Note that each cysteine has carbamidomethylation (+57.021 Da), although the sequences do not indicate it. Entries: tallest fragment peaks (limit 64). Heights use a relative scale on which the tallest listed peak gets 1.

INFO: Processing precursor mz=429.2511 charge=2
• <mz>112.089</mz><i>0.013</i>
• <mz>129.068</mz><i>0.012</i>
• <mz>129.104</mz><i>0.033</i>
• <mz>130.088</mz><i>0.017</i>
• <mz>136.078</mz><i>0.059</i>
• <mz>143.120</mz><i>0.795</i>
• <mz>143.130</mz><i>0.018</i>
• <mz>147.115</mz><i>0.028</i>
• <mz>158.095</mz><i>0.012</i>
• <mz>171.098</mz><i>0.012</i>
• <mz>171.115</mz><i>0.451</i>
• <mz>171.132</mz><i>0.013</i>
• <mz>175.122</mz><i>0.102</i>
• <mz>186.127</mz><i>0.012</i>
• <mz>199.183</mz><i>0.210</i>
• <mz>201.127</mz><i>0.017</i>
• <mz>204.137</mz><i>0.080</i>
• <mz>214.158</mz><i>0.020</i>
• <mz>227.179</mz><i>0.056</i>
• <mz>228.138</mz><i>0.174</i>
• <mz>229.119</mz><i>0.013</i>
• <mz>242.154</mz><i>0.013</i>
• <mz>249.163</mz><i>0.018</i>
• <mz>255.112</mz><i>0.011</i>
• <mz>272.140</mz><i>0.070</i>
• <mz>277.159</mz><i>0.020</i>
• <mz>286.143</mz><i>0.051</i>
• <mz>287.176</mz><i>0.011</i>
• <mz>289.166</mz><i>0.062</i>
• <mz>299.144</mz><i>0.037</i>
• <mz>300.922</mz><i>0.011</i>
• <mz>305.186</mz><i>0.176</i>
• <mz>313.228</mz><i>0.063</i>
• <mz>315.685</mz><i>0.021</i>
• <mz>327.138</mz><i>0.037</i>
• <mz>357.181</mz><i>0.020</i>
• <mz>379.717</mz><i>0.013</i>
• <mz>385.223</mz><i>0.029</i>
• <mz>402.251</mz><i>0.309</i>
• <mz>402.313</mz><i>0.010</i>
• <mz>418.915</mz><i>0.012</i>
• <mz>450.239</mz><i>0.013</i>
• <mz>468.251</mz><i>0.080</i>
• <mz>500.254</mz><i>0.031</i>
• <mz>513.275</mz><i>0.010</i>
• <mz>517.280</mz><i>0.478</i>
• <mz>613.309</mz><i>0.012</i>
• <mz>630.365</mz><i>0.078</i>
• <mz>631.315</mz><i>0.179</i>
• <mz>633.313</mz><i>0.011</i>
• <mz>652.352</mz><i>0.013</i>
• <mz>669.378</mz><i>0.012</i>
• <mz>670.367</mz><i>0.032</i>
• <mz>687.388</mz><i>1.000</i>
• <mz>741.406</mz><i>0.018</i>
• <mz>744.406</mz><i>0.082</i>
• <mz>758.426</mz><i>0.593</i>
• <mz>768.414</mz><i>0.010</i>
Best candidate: VAGIDINR [almost certain]
Mods: none
Mass error: +12.8 ppm
Bond coverage: 7 of 7
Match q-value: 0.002
Species: Carnobacterium divergens
Measured neutral mass: 856.488 Da
Stretches of unproven order: none
Interpreted peaks: immonium R-NH3 (112.089), int(AG) (129.068), a_2 (143.120), y_1-NH3 (158.095), b_2 (171.115), y_1 (175.122), int(ID-CO) (201.127), b_3 (228.138), int(ID) (229.119), int(AGI) (242.154), y_2-NH3 (272.140), int(GID) (286.143), y_2 (289.166), y_5^2 (315.685), int(AGID) (357.181), y_7^2 (379.717), y_3-NH3 (385.223), y_3 (402.251), y_4-NH3 (500.254), y_4 (517.280), y_5 (630.365), y_6-H2O (669.378), y_6-NH3 (670.367), y_6 (687.388), y_7-NH3 (741.406), y_7 (758.426)
Looks chimeric with: ILYYTGK, charge 2, m/z 429.25; its peaks: y_1 (147.115), y_2 (204.137), b_2 (227.179), y_3 (305.186), y_4 (468.251), y_5 (631.315), y_6 (744.406)

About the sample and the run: Conditions of this sample: material: bacterial cells; medium: meat simulation medium; time: exponential growth phase. The protein sample was treated with trypsin for digestion. How were the spectra acquired? On Q Exactive HF-X, using HCD.